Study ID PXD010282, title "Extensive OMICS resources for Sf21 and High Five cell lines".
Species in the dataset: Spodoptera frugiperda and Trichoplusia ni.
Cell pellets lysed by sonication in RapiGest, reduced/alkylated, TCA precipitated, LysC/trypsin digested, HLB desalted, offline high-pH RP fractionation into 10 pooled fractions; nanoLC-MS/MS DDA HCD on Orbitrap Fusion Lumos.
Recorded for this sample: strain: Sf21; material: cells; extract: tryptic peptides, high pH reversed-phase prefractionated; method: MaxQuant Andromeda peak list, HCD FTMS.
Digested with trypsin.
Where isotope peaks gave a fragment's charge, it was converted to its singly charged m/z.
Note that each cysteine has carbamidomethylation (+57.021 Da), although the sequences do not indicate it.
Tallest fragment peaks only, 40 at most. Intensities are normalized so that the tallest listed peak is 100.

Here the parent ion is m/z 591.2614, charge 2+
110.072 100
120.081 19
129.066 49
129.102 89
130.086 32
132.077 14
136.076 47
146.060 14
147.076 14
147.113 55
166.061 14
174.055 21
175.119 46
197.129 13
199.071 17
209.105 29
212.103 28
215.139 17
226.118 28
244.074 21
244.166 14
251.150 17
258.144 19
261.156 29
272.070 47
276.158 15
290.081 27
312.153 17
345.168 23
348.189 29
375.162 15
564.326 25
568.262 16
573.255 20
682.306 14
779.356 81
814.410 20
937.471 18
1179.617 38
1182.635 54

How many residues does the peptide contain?
9 amino acid residues.

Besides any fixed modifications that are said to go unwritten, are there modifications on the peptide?
The answer is no.

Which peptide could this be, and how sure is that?
ECLPNYEEK
Estimated confidence: 99%

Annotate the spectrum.
y1-H2O at 129.102, y1-NH3 at 130.086, imm(Y) at 136.076, y1 at 147.113, y2-H2O at 258.144, b2-H2O at 272.070, y2 at 276.158, b2 at 290.081, y4 at 568.262, y5 at 682.306, y6 at 779.356